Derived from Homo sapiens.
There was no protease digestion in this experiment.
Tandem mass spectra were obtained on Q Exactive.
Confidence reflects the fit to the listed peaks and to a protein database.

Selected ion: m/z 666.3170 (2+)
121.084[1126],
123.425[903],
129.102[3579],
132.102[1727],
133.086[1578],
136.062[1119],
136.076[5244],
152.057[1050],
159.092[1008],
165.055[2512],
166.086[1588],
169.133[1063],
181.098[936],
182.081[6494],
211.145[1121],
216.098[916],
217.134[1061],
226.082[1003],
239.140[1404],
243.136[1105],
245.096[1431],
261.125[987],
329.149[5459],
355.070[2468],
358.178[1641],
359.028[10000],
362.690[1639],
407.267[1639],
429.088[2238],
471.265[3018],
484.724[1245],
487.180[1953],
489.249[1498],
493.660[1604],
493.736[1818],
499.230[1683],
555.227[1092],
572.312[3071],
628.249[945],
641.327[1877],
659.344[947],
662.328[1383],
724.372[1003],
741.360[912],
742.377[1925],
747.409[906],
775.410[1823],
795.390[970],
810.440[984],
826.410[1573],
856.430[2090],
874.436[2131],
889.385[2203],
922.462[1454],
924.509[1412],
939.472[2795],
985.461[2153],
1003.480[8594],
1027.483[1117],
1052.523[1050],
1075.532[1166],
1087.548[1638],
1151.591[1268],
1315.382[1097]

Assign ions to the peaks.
{"136.076": "immonium Y", "181.098": "b2-CH4SO", "182.081": "y1", "245.096": "b2", "329.149": "y2", "358.178": "b3", "407.267": "b4-CH4SO", "471.265": "b4", "572.312": "b5", "641.327": "b6-H2O", "659.344": "b6", "742.377": "b7-H2O", "810.440": "b8-CH4SO", "856.430": "b8-H2O", "874.436": "b8", "985.461": "b9-H2O", "1003.480": "b9"}

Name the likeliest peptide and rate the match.
1) M(+15.99)PLLTSTNEFY [firm]

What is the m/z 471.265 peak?
You are looking at b4 at m/z 471.265, which corresponds to the first 4 residues (MPLL), charge 1+.

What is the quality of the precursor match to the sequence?
The calculated m/z comes out at 666.3130, for an error of +6.0 ppm.

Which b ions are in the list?
b2, b3, b4, b5, b6, b8 and b9.